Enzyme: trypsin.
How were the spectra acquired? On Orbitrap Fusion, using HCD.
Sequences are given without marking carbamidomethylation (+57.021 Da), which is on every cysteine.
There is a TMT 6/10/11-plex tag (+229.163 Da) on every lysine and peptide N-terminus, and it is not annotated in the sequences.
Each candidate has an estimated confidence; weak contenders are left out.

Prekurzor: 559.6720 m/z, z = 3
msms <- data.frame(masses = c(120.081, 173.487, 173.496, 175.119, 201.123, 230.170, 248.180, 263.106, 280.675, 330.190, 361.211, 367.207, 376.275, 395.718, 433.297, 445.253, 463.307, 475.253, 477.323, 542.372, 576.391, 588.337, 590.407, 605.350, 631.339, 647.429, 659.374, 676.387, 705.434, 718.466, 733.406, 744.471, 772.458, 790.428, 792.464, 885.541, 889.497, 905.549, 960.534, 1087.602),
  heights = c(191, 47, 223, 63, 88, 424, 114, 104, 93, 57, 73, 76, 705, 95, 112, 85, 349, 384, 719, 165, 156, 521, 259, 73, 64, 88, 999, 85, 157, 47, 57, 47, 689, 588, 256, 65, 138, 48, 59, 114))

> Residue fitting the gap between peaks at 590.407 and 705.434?
A gap of 115.027 fits aspartate (D), residue mass 115.027.

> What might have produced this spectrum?
MNIALLSDLTK (99%)

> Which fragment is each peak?
y_1 376.275
y_2 477.323
y_3 590.407
y_4 705.434
y_5 792.464
y_6 905.549
b_1 361.211
b_2 475.253
b_3 588.337
b_4 659.374
b_5 772.458
b_6 885.541
b_8 1087.602
int LS 201.123
intact tag 230.170

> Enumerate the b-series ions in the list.
b1, b2, b3, b4, b5, b6 and b8.

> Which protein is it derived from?
Thioredoxin-dependent peroxide reductase, mitochondrial (PRDX3, A0A8D1EPU4), residues 162 to 172 (shared; other genes: 1).

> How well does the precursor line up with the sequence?
Calculated m/z: 559.6722; error: -0.4 ppm.

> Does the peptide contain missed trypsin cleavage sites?
No, none.